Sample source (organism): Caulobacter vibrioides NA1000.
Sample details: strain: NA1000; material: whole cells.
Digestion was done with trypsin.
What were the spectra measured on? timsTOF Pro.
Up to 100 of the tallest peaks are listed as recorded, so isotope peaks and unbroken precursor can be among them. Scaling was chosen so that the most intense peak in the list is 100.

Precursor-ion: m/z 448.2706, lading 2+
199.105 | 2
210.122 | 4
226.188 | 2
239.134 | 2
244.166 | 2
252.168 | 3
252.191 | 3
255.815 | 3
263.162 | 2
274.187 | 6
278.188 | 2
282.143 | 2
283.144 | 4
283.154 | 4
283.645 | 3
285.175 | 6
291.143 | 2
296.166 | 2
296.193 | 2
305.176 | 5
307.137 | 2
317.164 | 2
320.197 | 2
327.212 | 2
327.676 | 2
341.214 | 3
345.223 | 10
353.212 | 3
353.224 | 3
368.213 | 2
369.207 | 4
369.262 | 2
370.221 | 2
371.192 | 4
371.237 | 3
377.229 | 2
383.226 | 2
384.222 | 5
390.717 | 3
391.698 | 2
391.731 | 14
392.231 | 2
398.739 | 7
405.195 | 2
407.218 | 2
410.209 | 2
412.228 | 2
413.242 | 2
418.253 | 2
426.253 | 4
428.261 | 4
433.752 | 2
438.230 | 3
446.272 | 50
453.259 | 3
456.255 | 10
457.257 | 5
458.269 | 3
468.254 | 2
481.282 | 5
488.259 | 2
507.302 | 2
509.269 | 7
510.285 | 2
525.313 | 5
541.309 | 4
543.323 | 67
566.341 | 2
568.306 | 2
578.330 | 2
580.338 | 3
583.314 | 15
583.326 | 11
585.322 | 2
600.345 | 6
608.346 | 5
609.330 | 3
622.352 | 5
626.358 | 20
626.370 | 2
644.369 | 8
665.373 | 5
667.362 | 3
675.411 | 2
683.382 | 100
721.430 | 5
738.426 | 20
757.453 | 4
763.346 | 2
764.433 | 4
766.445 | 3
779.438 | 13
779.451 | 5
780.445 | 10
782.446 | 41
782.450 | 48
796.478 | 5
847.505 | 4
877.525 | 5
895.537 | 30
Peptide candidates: unassigned